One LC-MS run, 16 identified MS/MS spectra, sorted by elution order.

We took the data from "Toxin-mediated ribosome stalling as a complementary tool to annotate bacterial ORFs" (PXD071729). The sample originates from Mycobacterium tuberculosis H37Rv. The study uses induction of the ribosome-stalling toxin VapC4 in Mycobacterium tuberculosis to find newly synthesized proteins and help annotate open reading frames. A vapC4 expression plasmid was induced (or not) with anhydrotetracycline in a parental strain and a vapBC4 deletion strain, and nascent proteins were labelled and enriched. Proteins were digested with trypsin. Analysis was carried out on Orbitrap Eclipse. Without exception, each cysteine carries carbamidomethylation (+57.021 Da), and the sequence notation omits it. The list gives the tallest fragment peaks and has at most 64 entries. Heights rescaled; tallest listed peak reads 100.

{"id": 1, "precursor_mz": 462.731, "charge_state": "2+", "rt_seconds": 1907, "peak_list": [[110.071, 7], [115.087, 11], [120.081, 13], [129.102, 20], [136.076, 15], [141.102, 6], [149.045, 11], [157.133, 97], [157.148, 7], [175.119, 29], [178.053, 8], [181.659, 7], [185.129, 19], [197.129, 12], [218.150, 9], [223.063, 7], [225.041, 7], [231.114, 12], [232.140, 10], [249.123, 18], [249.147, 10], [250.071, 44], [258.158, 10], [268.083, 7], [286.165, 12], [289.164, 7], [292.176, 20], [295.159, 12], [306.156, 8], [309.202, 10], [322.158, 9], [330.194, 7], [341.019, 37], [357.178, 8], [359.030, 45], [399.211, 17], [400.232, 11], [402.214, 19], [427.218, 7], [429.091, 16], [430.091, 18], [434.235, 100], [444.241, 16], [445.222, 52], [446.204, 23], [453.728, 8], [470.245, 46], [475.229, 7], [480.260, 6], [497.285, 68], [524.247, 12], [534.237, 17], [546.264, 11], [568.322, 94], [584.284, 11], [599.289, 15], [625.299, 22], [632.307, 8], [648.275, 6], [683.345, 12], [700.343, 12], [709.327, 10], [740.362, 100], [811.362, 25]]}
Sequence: (pyro)-QLTEASHR
Assignment confidence: 90%
Lower-ranked matches: nothing close
Calculated mass: 923.4461 Da; Share of listed intensity explained: 11%
Interpreted peaks: 110.071 -> immonium H, 175.119 -> y1, 197.129 -> a2, 399.211 -> y3, 453.728 -> prec-18(2+), 470.245 -> y4, 599.289 -> y5, 700.343 -> y6

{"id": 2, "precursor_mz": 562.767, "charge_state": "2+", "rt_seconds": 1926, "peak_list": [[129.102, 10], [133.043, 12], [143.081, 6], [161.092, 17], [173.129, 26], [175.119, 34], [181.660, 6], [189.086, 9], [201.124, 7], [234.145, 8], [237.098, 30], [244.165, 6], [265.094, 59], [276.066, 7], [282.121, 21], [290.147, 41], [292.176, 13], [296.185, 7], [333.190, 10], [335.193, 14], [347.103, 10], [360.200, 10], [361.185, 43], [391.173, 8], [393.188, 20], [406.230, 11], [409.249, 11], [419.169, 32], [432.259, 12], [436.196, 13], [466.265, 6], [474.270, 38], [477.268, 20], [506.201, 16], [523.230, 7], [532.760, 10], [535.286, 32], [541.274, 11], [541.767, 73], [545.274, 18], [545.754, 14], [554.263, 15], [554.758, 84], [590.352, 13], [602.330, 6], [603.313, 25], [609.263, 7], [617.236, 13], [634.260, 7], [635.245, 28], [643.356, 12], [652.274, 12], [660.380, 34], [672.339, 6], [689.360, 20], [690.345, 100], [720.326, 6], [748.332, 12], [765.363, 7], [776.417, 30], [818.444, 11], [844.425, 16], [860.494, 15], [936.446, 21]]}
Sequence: TSCDALAATSK
Assignment confidence: 90%
Lower-ranked matches: nothing close
Calculated mass: 1123.5179 Da; Share of listed intensity explained: 13%
Interpreted peaks: 129.102 -> y1-18, 133.043 -> immonium C(cam), 161.092 -> a2, 189.086 -> b2, 234.145 -> y2, 335.193 -> y3, 406.230 -> y4, 477.268 -> y5, 590.352 -> y6, 776.417 -> y8, 936.446 -> y9

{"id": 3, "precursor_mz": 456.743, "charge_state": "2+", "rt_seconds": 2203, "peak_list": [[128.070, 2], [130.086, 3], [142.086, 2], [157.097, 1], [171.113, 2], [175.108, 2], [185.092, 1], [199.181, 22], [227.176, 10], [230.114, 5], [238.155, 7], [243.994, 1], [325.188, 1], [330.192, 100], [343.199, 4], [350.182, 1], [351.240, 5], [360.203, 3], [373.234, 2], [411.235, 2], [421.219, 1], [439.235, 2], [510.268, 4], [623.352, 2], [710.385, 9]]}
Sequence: TTSLTYAR
Assignment confidence: 90%
Lower-ranked matches: nothing close
Calculated mass: 911.4712 Da; Share of listed intensity explained: 10%
Interpreted peaks: 175.108 -> a2, 185.092 -> b2-18, 510.268 -> y4, 623.352 -> y5, 710.385 -> y6

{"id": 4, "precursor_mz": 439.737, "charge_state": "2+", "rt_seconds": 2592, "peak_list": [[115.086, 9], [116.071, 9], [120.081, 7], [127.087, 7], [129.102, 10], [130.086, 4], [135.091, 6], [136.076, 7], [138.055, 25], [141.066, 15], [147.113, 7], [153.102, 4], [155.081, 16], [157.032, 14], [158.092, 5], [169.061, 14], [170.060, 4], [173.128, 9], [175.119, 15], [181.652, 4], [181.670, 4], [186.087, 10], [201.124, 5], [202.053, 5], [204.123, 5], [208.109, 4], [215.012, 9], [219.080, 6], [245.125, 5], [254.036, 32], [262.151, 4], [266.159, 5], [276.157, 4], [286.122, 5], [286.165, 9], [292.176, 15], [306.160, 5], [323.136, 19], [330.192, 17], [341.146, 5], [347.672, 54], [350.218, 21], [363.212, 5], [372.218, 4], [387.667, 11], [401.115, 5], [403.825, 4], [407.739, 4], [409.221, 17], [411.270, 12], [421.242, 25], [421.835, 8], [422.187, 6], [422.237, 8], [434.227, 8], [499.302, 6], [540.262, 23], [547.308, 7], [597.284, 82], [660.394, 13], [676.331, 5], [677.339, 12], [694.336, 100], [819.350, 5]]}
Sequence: AM(ox)LLSAEK
Assignment confidence: 90%
Lower-ranked matches: nothing close
Calculated mass: 877.4579 Da; Share of listed intensity explained: 10%
Interpreted peaks: 129.102 -> y1-18, 130.086 -> y1-17, 147.113 -> y1, 155.081 -> b2-64, 219.080 -> b2, 276.157 -> y2, 407.739 -> prec-64(2+), 434.227 -> y4, 547.308 -> y5, 660.394 -> y6
Probably mixed in: ANPGMFSR (2+), giving 175.119 -> y1, 186.087 -> b2, 262.151 -> y2, 409.221 -> y3, 540.262 -> y4, 597.284 -> y5, 694.336 -> y6

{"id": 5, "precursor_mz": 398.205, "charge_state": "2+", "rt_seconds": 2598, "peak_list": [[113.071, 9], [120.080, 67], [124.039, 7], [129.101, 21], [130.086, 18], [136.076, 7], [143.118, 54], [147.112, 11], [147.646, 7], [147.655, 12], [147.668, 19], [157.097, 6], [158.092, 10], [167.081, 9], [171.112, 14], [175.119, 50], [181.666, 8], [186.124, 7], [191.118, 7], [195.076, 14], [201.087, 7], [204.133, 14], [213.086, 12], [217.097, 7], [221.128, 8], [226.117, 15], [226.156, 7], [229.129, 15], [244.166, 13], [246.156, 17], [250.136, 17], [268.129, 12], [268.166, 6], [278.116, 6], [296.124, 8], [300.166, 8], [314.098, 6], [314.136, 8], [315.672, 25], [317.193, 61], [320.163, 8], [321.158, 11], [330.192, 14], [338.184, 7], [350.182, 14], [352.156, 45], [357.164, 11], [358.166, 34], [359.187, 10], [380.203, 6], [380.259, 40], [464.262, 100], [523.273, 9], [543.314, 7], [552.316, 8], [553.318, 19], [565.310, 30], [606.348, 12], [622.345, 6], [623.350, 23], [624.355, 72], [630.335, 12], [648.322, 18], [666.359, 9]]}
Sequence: (ac)-STTFAAR
Assignment confidence: 99%
Lower-ranked matches: nothing close
Calculated mass: 794.3923 Da; Share of listed intensity explained: 34%
Interpreted peaks: 120.080 -> immonium F, 158.092 -> y1-17, 175.119 -> y1, 213.086 -> b2-18, 229.129 -> y2-17, 246.156 -> y2, 300.166 -> y3-17, 314.136 -> b3-18, 317.193 -> y3, 464.262 -> y4, 565.310 -> y5, 666.359 -> y6

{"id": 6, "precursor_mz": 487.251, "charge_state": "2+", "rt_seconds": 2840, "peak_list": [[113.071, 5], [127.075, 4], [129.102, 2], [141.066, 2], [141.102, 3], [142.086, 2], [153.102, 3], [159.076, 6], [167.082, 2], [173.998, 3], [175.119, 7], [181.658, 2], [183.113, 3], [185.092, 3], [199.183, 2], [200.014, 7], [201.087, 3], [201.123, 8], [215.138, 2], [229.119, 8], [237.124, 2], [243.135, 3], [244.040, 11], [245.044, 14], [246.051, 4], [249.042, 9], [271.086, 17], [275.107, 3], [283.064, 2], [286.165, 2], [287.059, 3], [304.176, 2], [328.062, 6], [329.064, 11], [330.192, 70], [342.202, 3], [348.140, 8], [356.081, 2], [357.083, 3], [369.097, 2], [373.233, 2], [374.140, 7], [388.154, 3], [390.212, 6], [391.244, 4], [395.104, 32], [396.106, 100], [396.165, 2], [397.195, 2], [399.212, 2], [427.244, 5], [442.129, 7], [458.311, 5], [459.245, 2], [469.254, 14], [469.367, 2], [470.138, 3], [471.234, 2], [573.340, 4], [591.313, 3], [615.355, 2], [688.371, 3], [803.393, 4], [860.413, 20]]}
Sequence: IGDDDALVR
Assignment confidence: 90%
Lower-ranked matches: nothing close
Calculated mass: 972.4876 Da; Share of listed intensity explained: 9%
Interpreted peaks: 153.102 -> b2-18, 175.119 -> y1, 458.311 -> y4, 573.340 -> y5, 688.371 -> y6, 803.393 -> y7, 860.413 -> y8

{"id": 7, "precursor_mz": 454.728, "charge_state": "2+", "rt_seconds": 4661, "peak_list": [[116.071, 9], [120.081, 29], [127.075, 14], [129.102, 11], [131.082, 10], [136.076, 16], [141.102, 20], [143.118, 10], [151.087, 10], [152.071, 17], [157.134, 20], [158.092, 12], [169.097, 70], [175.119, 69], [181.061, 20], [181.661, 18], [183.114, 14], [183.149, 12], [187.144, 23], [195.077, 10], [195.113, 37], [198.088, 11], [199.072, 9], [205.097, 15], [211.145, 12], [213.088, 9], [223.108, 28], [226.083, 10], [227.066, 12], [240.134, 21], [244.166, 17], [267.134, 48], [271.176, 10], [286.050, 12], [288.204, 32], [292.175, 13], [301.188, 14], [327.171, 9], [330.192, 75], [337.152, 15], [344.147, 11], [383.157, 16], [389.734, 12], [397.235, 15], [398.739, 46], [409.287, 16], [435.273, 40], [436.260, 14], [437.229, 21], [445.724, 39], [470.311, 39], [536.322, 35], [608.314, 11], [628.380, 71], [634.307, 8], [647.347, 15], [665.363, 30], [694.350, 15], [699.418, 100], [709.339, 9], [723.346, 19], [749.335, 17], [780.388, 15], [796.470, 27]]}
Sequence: QDETFLR
Assignment confidence: 99%
Lower-ranked matches: nothing close
Calculated mass: 907.4399 Da; Share of listed intensity explained: 24%
Interpreted peaks: 120.081 -> immonium F, 158.092 -> y1-17, 175.119 -> y1, 226.083 -> b2-18, 227.066 -> b2-17, 271.176 -> y2-17, 288.204 -> y2, 435.273 -> y3, 445.724 -> prec-18(2+), 536.322 -> y4, 647.347 -> y5-18, 665.363 -> y5, 780.388 -> y6
Probably mixed in: LPAGTPVVR (2+), giving 211.145 -> b2, 470.311 -> y4, 628.380 -> y6, 699.418 -> y7, 796.470 -> y8

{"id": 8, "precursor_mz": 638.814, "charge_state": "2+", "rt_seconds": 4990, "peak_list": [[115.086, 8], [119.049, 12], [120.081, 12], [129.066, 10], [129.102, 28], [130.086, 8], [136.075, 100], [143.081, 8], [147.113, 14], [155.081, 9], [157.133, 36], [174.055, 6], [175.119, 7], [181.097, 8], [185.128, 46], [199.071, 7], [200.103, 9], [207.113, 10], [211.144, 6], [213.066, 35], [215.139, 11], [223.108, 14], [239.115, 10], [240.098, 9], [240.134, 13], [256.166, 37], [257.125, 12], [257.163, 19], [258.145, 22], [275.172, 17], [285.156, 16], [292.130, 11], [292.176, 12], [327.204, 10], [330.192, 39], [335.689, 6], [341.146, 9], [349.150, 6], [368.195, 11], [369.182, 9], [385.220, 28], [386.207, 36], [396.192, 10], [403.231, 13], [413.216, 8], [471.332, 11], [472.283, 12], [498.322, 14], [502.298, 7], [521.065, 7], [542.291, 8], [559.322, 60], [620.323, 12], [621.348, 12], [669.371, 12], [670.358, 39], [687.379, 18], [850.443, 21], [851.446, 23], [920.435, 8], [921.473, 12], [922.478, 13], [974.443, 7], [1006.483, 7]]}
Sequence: AGAASADMAAELAK
Assignment confidence: 90%
Lower-ranked matches: nothing close
Calculated mass: 1275.6129 Da; Share of listed intensity explained: 7%
Interpreted peaks: 129.066 -> b2, 129.102 -> y1-18, 130.086 -> y1-17, 147.113 -> y1, 200.103 -> b3, 1006.483 -> y10

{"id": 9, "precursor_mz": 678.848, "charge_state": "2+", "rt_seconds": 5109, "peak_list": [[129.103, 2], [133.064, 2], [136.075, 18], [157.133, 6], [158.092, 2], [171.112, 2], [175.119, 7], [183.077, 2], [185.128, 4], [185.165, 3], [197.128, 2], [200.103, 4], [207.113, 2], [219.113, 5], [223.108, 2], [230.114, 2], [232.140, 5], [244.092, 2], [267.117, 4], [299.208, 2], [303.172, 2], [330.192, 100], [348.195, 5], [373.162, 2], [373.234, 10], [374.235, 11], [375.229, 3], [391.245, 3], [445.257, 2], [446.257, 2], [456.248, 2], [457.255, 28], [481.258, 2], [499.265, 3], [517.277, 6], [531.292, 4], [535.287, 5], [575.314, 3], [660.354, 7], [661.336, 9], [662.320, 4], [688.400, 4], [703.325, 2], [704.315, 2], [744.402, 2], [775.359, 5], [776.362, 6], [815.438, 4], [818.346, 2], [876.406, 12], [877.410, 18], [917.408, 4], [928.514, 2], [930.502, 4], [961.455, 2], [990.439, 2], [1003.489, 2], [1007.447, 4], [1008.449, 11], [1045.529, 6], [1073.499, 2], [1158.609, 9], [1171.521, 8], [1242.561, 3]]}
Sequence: NADQLADQAAALR
Assignment confidence: 90%
Lower-ranked matches: nothing close
Calculated mass: 1355.6793 Da; Share of listed intensity explained: 5%
Interpreted peaks: 158.092 -> a2, 175.119 -> y1, 456.248 -> y9-17(2+), 744.402 -> y7, 815.438 -> y8, 928.514 -> y9
Probably mixed in: LAYMTDEAVEGR (2+), giving 185.128 -> b2, 232.140 -> y2, 531.292 -> y5, 775.359 -> y7, 876.406 -> y8, 1007.447 -> y9

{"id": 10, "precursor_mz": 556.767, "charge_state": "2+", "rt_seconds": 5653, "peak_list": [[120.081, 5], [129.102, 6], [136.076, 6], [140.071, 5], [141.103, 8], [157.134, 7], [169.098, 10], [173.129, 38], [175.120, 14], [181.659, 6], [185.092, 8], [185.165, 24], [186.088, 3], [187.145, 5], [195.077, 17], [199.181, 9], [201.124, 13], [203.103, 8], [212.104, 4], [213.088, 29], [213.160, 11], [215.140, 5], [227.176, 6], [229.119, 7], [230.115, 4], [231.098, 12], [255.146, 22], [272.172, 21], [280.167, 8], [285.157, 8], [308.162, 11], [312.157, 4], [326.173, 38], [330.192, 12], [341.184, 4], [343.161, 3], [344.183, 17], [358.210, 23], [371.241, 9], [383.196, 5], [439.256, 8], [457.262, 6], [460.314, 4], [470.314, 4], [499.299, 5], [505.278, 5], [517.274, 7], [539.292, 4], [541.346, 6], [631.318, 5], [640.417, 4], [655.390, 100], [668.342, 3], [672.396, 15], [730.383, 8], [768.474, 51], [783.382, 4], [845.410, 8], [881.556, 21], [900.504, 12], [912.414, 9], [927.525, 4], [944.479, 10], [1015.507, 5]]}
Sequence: SLEDYFPNK
Assignment confidence: 90%
Lower-ranked matches: nothing close
Calculated mass: 1111.5186 Da; Share of listed intensity explained: 15%
Interpreted peaks: 120.081 -> immonium F, 129.102 -> y1-18, 136.076 -> immonium Y, 173.129 -> a2, 201.124 -> b2, 312.157 -> b3-18, 341.184 -> y3-17, 358.210 -> y3, 505.278 -> y4, 668.342 -> y5, 912.414 -> y7
Probably mixed in: ETLLVGQVPR (2+), giving 175.120 -> y1, 231.098 -> b2, 272.172 -> y2, 344.183 -> b3, 371.241 -> y3, 499.299 -> y4, 655.390 -> y6, 768.474 -> y7, 881.556 -> y8

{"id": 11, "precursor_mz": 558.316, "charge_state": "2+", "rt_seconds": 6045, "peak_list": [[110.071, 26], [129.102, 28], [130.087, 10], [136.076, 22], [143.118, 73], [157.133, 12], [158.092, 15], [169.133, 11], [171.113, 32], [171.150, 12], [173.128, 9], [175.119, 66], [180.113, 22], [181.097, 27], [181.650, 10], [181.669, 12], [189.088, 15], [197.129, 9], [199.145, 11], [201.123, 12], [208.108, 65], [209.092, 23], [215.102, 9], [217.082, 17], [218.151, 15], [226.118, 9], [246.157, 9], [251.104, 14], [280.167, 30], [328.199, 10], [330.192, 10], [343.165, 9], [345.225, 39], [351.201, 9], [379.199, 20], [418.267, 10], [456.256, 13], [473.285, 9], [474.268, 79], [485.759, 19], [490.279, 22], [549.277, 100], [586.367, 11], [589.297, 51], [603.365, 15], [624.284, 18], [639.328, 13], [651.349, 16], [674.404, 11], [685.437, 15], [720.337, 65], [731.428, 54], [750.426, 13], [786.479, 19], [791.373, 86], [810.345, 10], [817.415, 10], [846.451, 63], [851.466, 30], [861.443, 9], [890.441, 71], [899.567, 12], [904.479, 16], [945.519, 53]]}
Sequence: AVVDGAIMLAR
Assignment confidence: 99%
Lower-ranked matches: nothing close
Calculated mass: 1114.6169 Da; Share of listed intensity explained: 25%
Interpreted peaks: 143.118 -> a2, 158.092 -> y1-17, 171.113 -> b2, 175.119 -> y1, 246.157 -> y2, 490.279 -> y4, 603.365 -> y5, 674.404 -> y6, 731.428 -> y7, 846.451 -> y8, 945.519 -> y9

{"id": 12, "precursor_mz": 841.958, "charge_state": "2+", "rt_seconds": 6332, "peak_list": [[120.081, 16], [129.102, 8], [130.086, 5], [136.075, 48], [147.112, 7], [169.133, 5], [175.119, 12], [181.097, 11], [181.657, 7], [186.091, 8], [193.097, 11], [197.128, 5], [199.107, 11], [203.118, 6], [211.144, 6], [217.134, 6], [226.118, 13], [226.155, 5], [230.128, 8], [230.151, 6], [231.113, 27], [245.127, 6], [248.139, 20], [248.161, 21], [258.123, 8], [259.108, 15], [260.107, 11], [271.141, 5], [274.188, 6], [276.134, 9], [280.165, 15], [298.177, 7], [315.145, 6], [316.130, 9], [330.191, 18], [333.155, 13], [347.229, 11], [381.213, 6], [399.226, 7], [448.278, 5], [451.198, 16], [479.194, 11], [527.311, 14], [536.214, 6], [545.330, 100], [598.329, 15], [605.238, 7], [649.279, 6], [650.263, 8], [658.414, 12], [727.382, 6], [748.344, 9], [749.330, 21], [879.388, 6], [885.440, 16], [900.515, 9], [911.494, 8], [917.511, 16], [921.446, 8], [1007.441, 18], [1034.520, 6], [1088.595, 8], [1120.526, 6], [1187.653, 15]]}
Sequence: LPVYDAIVVDAPPTGR
Assignment confidence: 90%
Lower-ranked matches: nothing close
Calculated mass: 1681.9039 Da; Share of listed intensity explained: 12%
Interpreted peaks: 136.075 -> immonium Y, 175.119 -> y1, 211.144 -> b2, 598.329 -> y6, 911.494 -> y9
Probably mixed in: QFGYGNVMQIPTVTK (2+), giving 147.112 -> y1, 248.161 -> y2, 276.134 -> b2, 333.155 -> b3, 347.229 -> y3, 448.278 -> y4, 545.330 -> y5, 658.414 -> y6, 917.511 -> y8, 1187.653 -> y11

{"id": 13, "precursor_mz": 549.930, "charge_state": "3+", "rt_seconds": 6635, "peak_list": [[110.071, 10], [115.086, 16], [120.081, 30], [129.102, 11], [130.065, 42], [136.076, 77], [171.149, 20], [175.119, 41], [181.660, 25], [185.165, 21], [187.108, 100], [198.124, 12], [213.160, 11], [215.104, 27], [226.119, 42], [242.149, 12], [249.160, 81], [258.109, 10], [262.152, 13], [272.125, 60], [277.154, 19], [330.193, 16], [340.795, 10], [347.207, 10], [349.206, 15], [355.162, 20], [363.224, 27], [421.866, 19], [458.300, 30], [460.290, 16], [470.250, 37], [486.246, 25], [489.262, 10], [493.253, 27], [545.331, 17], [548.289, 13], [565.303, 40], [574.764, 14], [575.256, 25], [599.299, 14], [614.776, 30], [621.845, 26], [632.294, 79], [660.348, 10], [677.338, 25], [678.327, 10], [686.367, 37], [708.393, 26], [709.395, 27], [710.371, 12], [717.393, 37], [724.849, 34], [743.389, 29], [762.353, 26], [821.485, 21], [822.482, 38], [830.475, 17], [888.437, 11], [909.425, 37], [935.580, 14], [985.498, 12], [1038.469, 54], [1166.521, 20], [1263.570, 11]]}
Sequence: DVGLPQEFYEHASR
Assignment confidence: 99%
Lower-ranked matches: nothing close
Calculated mass: 1646.7689 Da; Share of listed intensity explained: 40%
Interpreted peaks: 110.071 -> immonium H, 120.081 -> immonium F, 136.076 -> immonium Y, 175.119 -> y1, 187.108 -> a2, 215.104 -> b2, 262.152 -> y2, 272.125 -> b3, 355.162 -> PQE internal, 470.250 -> y4, 574.764 -> y9-18(2+), 575.256 -> y9-17(2+), 632.294 -> y10(2+), 762.353 -> y6, 909.425 -> y7, 1038.469 -> y8, 1166.521 -> y9, 1263.570 -> y10

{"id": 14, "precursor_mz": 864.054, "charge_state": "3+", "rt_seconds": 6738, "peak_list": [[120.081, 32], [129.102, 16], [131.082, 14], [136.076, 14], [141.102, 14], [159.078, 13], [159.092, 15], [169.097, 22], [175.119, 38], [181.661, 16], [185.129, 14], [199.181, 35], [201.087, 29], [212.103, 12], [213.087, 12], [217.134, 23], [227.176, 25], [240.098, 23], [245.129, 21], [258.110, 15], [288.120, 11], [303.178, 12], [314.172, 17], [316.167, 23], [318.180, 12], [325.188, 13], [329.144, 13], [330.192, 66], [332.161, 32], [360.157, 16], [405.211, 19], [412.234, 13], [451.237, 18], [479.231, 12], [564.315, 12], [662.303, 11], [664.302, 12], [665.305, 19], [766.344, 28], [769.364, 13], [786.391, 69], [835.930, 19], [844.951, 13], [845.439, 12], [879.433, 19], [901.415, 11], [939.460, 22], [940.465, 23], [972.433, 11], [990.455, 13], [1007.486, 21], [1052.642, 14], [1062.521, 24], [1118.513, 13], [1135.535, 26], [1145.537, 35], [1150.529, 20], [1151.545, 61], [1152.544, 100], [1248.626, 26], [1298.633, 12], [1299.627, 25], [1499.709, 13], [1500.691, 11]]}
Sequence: SAEQAELWGGTADEPFDPNYHQK
Assignment confidence: 90%
Lower-ranked matches: nothing close
Calculated mass: 2589.1408 Da; Share of listed intensity explained: 19%
Interpreted peaks: 120.081 -> immonium F, 129.102 -> y1-18, 131.082 -> a2, 136.076 -> immonium Y, 159.078 -> b2, 159.092 -> immonium W, 288.120 -> b3, 412.234 -> y3, 769.364 -> y6-17, 786.391 -> y6, 901.415 -> y7, 972.433 -> b9, 1145.537 -> y9

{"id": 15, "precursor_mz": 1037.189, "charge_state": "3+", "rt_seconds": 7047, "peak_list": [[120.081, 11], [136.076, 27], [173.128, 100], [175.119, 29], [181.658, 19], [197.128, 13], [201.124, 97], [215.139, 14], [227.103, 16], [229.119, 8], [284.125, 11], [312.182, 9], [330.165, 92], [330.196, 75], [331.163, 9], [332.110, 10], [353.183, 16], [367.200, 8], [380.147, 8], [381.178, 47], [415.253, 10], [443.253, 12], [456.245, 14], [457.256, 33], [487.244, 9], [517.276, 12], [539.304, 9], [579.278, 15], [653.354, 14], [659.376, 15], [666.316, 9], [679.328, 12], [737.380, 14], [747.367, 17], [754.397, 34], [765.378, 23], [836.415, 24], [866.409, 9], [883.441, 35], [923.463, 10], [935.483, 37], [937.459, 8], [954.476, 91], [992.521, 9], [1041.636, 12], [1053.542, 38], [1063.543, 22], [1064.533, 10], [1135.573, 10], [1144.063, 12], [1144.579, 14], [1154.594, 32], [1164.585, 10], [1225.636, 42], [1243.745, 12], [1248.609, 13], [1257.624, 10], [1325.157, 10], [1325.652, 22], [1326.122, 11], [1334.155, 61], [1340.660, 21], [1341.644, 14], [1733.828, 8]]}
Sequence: TVEIPGPEPTSVAVGATYDATVAETNNLHR
Assignment confidence: 99%
Lower-ranked matches: nothing close
Calculated mass: 3108.5364 Da; Share of listed intensity explained: 66%
Interpreted peaks: 136.076 -> immonium Y, 173.128 -> a2, 175.119 -> y1, 201.124 -> b2, 227.103 -> PE internal, 229.119 -> VE internal, 284.125 -> GPE internal, 312.182 -> y2, 330.165 -> b3, 380.147 -> TYD internal, 381.178 -> PGPE internal, 415.253 -> a4, 443.253 -> b4, 456.245 -> PTSVA internal, 539.304 -> y4, 579.278 -> PGPEPT internal, 653.354 -> y5, 737.380 -> y6-17, 754.397 -> y6, 866.409 -> y7-17, 883.441 -> y7, 937.459 -> y8-17, 954.476 -> y8, 1053.542 -> y9, 1135.573 -> y22-17(2+), 1144.063 -> y22(2+), 1154.594 -> y10, 1225.636 -> y11, 1248.609 -> y24-17(2+), 1325.157 -> y26-18(2+), 1325.652 -> y26-17(2+), 1334.155 -> y26(2+), 1340.660 -> y12

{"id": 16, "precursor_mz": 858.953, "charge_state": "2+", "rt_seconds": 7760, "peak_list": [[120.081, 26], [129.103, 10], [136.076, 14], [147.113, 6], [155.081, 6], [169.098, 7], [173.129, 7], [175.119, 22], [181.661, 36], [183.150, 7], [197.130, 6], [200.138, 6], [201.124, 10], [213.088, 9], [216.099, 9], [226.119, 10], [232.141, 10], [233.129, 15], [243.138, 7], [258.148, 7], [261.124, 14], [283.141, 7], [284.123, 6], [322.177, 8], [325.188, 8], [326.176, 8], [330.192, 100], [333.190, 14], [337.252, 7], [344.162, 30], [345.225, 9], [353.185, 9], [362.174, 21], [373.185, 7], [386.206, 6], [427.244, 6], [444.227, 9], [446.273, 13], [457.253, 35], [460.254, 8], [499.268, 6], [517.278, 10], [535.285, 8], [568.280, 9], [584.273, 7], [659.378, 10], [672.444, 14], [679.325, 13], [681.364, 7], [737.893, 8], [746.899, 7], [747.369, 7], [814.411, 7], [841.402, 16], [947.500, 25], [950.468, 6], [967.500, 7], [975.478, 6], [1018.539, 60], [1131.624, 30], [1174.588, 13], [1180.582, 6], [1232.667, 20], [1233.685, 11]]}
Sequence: (pyro)-QIPYTLACDLLLTGR
Assignment confidence: 99%
Lower-ranked matches: nothing close
Calculated mass: 1715.8916 Da; Share of listed intensity explained: 37%
Interpreted peaks: 136.076 -> immonium Y, 175.119 -> y1, 197.130 -> a2, 232.141 -> y2, 322.177 -> b3, 333.190 -> y3, 344.162 -> PYT-18 internal, 362.174 -> PYT internal, 446.273 -> y4, 568.280 -> b5-18, 672.444 -> y6, 681.364 -> b6-18, 737.893 -> y13-18(2+), 746.899 -> y13(2+), 947.500 -> y8, 1018.539 -> y9, 1131.624 -> y10, 1232.667 -> y11